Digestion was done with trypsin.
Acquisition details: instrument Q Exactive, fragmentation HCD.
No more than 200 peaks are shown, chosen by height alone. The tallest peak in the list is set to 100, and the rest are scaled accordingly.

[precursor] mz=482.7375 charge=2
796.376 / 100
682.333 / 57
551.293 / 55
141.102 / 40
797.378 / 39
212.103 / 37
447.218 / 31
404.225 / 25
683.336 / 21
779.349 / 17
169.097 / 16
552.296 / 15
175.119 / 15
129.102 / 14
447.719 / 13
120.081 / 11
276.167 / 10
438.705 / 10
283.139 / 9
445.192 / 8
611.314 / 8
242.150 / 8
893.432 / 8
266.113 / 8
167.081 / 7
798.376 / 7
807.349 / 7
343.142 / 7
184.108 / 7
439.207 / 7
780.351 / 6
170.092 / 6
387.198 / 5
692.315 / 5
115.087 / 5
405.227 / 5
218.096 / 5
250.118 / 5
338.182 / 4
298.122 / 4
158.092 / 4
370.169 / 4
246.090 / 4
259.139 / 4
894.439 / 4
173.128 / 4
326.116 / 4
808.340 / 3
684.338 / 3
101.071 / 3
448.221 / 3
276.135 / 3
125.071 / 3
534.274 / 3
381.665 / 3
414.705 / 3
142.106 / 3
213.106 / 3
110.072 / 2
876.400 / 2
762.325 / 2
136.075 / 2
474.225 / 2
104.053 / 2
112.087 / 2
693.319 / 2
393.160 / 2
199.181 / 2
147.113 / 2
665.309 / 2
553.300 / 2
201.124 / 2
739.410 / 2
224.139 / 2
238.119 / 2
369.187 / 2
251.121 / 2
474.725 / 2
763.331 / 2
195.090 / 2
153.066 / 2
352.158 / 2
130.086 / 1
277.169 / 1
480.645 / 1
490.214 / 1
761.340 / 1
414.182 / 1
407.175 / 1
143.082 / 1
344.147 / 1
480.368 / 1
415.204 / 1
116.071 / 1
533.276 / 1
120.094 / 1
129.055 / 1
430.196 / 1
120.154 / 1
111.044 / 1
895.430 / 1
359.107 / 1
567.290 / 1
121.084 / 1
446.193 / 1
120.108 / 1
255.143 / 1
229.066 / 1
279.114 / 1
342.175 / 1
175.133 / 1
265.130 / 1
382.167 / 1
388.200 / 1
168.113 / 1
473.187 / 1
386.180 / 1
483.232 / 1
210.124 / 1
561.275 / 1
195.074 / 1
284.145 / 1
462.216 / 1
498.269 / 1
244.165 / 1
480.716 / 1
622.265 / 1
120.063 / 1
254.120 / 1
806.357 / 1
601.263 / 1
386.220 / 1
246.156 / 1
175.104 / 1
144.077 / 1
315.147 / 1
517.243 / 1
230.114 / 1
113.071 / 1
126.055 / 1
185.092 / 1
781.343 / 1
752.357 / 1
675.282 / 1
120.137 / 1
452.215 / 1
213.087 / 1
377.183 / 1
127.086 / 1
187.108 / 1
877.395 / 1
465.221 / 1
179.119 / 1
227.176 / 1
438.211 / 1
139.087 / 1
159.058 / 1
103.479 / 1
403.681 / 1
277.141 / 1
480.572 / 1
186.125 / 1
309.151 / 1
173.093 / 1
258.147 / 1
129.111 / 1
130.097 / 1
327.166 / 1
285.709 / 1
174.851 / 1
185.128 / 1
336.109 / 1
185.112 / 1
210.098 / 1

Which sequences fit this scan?
APNMFQTR (99%)

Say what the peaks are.
175.119 is y1+, 276.167 is y2+, 404.225 is y3+, 551.293 is y4+, 682.333 is y5+, 796.376 is y6+, 893.432 is y7+, 447.218 is y7++, 169.097 is b2+, 283.139 is b3+, 414.182 is b4+, 158.092 is y1-NH3+, 259.139 is y2-NH3+, 387.198 is y3-NH3+, 665.309 is y5-NH3+, 779.349 is y6-NH3+, 876.400 is y7-NH3+, 438.211 is y7-H2O++, 438.705 is y7-NH3++, 265.130 is b3-H2O+, 266.113 is b3-NH3+, 141.102 is a2+, 255.143 is a3+, 474.225 is parent-NH3++, 184.108 is int PN-CO, 212.103 is int PN, 218.096 is int NM-CO, 230.114 is int QT, 246.090 is int NM, 251.121 is int MF-CO, 276.135 is int FQ, 279.114 is int MF, 343.142 is int PNM, 377.183 is int FQT, 393.160 is int NMF, 407.175 is int MFQ, 490.214 is int PNMF, 101.071 is immonium Q, 104.053 is immonium M, 112.087 is immonium R-NH3, 120.081 is immonium F, 142.106 is a2+ 13C, 185.112 is int PN-CO 13C, 213.106 is int PN 13C, 277.141 is int FQ 13C, 277.169 is y2+ 13C, 284.145 is b3+ 13C, 344.147 is int PNM 13C, 388.200 is y3-NH3+ 13C, 405.227 is y3+ 13C, 439.207 is y7-NH3++ 13C, 447.719 is y7++ 13C, 448.221 is y7++ 13C2, 474.725 is parent-NH3++ 13C, 552.296 is y4+ 13C, 553.300 is y4+ 13C2, 683.336 is y5+ 13C, 684.338 is y5+ 13C2, 780.351 is y6-NH3+ 13C, 797.378 is y6+ 13C, 798.376 is y6+ 13C2, 894.439 is y7+ 13C

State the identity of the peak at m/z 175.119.
The ion observed at m/z 175.119 is y1+. It represents the last residue (R), charge 1+.

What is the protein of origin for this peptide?
Small ribosomal subunit protein eS1 (RpS3A, P55830), residues 35 to 42.

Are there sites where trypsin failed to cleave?
No.

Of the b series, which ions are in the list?
b2, b3 and b4.